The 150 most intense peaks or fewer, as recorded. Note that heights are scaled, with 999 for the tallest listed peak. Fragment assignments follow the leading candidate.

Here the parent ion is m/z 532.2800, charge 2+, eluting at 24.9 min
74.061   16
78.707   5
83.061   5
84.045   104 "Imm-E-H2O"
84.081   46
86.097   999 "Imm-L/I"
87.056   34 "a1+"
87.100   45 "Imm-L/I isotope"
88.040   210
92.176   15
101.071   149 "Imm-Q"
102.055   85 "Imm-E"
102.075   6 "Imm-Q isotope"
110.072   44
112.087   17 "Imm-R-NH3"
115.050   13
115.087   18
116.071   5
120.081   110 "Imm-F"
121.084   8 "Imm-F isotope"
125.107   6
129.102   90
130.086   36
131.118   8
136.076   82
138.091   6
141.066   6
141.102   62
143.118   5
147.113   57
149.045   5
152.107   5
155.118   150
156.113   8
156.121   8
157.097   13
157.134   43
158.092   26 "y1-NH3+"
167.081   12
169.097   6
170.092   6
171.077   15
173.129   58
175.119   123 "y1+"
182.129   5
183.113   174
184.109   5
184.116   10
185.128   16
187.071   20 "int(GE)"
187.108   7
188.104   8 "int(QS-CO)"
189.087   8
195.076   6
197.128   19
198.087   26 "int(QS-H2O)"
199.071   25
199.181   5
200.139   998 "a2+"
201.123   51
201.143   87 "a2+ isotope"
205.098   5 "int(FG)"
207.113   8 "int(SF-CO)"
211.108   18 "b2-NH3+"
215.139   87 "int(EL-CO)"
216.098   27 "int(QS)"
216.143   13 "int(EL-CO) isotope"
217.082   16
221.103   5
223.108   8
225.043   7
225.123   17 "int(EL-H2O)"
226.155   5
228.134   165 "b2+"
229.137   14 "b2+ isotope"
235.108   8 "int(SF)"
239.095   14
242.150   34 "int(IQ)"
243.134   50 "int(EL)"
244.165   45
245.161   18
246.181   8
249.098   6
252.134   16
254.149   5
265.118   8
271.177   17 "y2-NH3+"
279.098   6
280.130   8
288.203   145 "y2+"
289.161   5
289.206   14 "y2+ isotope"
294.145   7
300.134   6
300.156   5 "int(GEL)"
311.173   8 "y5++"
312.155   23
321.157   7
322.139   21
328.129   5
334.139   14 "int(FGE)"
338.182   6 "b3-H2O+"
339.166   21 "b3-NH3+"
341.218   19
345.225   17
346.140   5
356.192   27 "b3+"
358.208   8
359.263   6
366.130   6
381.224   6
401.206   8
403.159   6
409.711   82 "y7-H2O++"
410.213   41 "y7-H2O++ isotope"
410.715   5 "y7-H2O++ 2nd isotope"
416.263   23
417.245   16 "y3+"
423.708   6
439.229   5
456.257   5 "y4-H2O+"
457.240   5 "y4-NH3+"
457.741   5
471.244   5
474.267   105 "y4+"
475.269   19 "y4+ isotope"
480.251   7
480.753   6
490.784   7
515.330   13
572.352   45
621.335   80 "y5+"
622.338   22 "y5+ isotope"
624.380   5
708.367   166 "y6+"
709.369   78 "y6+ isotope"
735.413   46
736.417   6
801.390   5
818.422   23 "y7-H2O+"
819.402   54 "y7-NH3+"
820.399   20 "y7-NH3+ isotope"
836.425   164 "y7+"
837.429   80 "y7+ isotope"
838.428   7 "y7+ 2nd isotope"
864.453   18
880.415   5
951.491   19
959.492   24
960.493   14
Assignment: NIQSFGELR (prob. 0.99)
Formula: C46H74N14O15
Calculated mass: 1062.5458 Da
Source protein: peptidase Do (VSAL_I2667, B6ELY8)
Location: 321-329
Protein's organism: Aliivibrio salmonicida
Measured neutral mass: 1062.545 Da
Looks chimeric with: LSEYGVQLR (2+, m/z 532.79): b2+ 201.123, y3+ 416.263, y4+ 515.330, y5+ 572.352, y6+ 735.413, y7+ 864.453, y8+ 951.491

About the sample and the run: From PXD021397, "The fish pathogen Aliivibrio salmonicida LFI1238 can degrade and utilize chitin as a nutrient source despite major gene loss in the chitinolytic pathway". The sample is from Aliivibrio salmonicida LFI1238. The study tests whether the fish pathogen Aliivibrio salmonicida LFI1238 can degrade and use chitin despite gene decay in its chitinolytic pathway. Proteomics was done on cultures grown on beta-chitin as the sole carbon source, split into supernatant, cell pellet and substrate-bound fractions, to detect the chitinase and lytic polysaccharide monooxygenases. The sample: strain: LFI1238; medium: minimal medium with 1% beta-chitin as sole carbon source; time: mid-exponential phase. Proteins were digested with trypsin. The peptide ions were fragmented by HCD; the mass spectrometer was Q Exactive.